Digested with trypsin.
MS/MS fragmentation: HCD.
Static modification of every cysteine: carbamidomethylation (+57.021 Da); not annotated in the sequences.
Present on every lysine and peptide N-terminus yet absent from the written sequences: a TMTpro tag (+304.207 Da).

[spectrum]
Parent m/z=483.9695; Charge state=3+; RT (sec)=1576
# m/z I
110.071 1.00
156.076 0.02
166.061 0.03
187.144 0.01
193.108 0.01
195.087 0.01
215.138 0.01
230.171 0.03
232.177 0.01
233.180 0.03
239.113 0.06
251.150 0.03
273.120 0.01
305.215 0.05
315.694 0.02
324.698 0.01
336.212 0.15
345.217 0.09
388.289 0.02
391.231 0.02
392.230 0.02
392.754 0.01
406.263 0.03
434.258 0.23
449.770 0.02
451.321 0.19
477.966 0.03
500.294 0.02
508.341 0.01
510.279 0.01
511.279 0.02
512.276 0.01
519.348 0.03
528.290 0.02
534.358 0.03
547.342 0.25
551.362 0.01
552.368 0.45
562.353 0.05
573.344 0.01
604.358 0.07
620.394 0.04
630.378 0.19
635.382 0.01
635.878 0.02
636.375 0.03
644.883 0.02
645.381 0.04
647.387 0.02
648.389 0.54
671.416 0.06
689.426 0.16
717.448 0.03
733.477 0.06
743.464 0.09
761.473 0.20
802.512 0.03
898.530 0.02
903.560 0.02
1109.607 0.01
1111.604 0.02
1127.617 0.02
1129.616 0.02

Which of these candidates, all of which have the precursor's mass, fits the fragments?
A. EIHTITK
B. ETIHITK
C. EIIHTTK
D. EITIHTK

The answer is D, EITIHTK. How many b and y ions match? 8 for A, 8 for B, 8 for C and 13 for D.

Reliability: confident
Explained peaks: 110.071 H immonium | 187.144 int(IT-CO) | 215.138 int(IT) | 239.113 int(HT) | 251.150 int(IH) | 305.215 whole tag | 336.212 y3-H2O²⁺ | 345.217 y3²⁺ | 392.754 y4-H2O²⁺ | 406.263 a1 | 434.258 b1 | 449.770 b5²⁺ | 451.321 y1 | 477.966 prec-H2O³⁺ | 500.294 b6²⁺ | 519.348 a2 | 534.358 y2-H2O | 547.342 b2 | 552.368 y2 | 620.394 a3 | 630.378 b3-H2O | 648.389 b3 | 671.416 y3-H2O | 689.426 y3 | 733.477 a4 | 743.464 b4-H2O | 761.473 b4 | 802.512 y4 | 898.530 b5 | 903.560 y5